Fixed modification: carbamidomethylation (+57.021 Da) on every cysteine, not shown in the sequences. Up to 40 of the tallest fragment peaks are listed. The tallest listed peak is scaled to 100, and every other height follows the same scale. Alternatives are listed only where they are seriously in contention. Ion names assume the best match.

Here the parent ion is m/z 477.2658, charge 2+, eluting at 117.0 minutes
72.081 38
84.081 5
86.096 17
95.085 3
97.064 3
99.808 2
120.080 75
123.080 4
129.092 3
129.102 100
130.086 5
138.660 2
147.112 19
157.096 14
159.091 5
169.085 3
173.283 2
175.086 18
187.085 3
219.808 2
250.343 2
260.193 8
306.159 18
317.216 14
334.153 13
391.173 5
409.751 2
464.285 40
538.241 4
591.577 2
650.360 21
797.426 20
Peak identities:
a2	129.10
immonium F	120.08
y4	464.29
immonium V	72.08
y5	650.36
y6	797.43
y1	147.11
int FW-28	306.16
immonium L/I	86.10
y3	317.22
b2	157.10
int FW	334.15
y2	260.19
immonium K-17	84.08
y1-17	130.09
int WFG	391.17
immonium W	159.09
int FWFG	538.24
Proposed sequence: GVFWFGLK, 99%
PTMs: none
Chemical formula: C50H68N10O9
Monoisotopic mass: 952.5171 Da
Mass error: -0.0 ppm
From protein: CYP17A (MEDL_50300, A0A8S3TW66)
Organism: Mytilus edulis
Precursor neutral mass: 952.517 Da
Stretches of unproven order: G1-V2

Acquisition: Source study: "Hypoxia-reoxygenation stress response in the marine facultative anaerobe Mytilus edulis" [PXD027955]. Biological source: Mytilus edulis. The sample: material: digestive gland mitochondria; extract: phosphoprotein enrichment; treatment: normoxic control. The digest was prepared with trypsin. The spectra were recorded on Q Exactive.